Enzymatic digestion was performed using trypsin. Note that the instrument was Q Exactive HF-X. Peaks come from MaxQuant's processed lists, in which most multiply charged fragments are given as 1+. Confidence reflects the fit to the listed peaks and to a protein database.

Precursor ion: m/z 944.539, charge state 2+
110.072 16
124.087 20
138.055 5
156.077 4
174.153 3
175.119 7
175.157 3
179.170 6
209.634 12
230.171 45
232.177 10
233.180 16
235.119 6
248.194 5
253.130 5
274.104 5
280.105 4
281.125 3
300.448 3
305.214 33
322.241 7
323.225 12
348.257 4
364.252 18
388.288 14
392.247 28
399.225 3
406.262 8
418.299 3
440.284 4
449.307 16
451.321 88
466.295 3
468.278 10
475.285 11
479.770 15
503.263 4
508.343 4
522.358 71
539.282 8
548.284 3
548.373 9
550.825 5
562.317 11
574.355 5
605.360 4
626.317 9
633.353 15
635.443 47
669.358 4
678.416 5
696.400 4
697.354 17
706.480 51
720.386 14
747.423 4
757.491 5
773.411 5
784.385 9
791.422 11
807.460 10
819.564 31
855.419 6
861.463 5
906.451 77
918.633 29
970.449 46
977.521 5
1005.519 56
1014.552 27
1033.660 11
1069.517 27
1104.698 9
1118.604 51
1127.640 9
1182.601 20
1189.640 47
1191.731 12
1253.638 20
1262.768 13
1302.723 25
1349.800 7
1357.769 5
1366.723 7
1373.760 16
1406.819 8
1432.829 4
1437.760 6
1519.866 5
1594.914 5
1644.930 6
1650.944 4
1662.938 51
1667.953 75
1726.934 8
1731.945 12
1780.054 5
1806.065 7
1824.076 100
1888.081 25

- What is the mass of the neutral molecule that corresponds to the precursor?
  1887.063 Da, where the mass equals 2 times (m/z − 1.00728).

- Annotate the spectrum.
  {"451.321": "y1", "522.358": "y2", "635.443": "y3", "706.480": "y4", "819.564": "y5", "918.633": "y6", "1033.660": "y7", "1104.698": "y8", "1191.731": "y9", "1262.768": "y10", "1349.800": "y11", "392.247": "b1", "539.282": "b2", "626.317": "b3", "697.354": "b4", "784.385": "b5", "855.419": "b6", "970.449": "b7", "1069.517": "b8", "1182.601": "b9", "1253.638": "b10", "1366.723": "b11", "1437.760": "b12", "1432.829": "y12-CH4SO", "475.285": "b2-CH4SO", "562.317": "b3-CH4SO", "633.353": "b4-CH4SO", "720.386": "b5-CH4SO", "791.422": "b6-CH4SO", "906.451": "b7-CH4SO", "1005.519": "b8-CH4SO", "1118.604": "b9-CH4SO", "1189.640": "b10-CH4SO", "1302.723": "b11-CH4SO", "1373.760": "b12-CH4SO", "364.252": "a1", "669.358": "a4", "1888.081": "precursor", "274.104": "SAD internal", "399.225": "ADVL internal", "305.214": "whole tag"}

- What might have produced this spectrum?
  1. [+304.2071]-SM[+15.9949]SASADVLALAK[+304.2071] (99%)

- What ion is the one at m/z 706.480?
  The peak at m/z 706.480 is assigned to y4, which represents the last 4 residues (ALAK), charge 1+.

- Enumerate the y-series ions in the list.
  y1, y2, y3, y4, y5, y6, y7, y8, y9, y10 and y11.

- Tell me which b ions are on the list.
  b1, b2, b3, b4, b5, b6, b7, b8, b9, b10, b11 and b12.